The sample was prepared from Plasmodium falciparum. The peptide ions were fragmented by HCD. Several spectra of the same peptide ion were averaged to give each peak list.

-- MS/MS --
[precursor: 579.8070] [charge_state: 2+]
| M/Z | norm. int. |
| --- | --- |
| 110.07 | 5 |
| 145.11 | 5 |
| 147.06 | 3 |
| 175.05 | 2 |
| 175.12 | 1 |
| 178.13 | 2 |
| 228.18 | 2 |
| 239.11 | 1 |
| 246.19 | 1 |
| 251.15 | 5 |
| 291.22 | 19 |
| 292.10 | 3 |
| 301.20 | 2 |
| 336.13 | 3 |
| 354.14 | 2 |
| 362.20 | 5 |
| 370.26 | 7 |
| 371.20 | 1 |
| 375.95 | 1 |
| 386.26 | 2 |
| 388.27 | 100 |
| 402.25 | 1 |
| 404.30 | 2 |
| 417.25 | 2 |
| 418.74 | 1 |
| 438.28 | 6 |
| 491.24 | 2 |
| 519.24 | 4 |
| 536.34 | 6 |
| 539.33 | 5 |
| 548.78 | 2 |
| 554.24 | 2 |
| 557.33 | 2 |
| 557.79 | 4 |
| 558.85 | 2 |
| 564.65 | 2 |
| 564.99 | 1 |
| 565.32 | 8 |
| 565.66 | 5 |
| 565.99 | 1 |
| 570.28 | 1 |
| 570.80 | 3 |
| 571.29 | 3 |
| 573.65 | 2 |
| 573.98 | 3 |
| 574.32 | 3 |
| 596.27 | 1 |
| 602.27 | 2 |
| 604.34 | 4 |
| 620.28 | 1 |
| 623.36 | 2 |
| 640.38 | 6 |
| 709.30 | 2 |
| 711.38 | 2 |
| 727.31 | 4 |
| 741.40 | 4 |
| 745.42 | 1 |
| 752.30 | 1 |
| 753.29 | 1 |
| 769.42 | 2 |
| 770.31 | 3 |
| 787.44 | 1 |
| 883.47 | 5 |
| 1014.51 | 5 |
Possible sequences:
- (itraq4)-MNETTFK(itraq4), 99%
Elemental formula: C45[13C]6H83N11[15N]2O15S
Theoretical neutral mass: 1157.5994 Da
Matched intensity: 22%
Cleavages seen: 6 of 6
Residues whose order the peaks leave open: none
Peak identities:
  145.11 whole tag
  291.22 y1
  362.20 a2
  438.28 y2
  491.24 a3
  519.24 b3
  539.33 y3
  570.80 p-18^2
  571.29 p-17^2
  602.27 b4-18
  620.28 b4
  640.38 y4
  769.42 y5
  883.47 y6